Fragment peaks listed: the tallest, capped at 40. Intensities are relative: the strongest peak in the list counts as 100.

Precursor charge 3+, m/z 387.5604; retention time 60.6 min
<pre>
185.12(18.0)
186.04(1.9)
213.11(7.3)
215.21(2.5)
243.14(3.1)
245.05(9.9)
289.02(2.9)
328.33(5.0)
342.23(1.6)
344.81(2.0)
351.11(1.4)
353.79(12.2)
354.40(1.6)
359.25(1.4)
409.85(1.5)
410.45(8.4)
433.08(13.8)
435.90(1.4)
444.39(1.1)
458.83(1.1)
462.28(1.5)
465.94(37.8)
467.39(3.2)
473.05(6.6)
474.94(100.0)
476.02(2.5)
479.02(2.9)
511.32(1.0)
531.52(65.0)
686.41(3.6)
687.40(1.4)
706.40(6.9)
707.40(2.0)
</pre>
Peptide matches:
  VIELPVKHPE (firm)
Mods: none; Bond coverage: 5 of 9; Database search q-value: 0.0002; Source protein: 26S proteasome regulatory subunit 8 homolog (let1, P41836); Protein positions: 160-169; Precursor neutral mass: 1159.659 Da; Residues the ladder does not order: P5-H8, P9-E10
Peak assignments: 185.12: a_2+, 213.11: b_2+, 245.05: y_2+, 353.79: y_6++, 410.45: y_7++, 465.94: y_8-H2O++, 474.94: y_8++, 531.52: y_9++, 706.40: y_6+, 707.40: y_6+ iso1

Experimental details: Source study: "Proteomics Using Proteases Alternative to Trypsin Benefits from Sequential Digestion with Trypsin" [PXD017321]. Biological source: Schizosaccharomyces pombe OY26. The sample: strain: oy26; material: whole cell lysate; extract: in-gel digest with GluC. The proteins had been digested by Glu-C. For these measurements the instrument was LTQ Orbitrap Elite and fragmentation was done by CID. Fragment masses are of low resolution, good to about 0.5 m/z.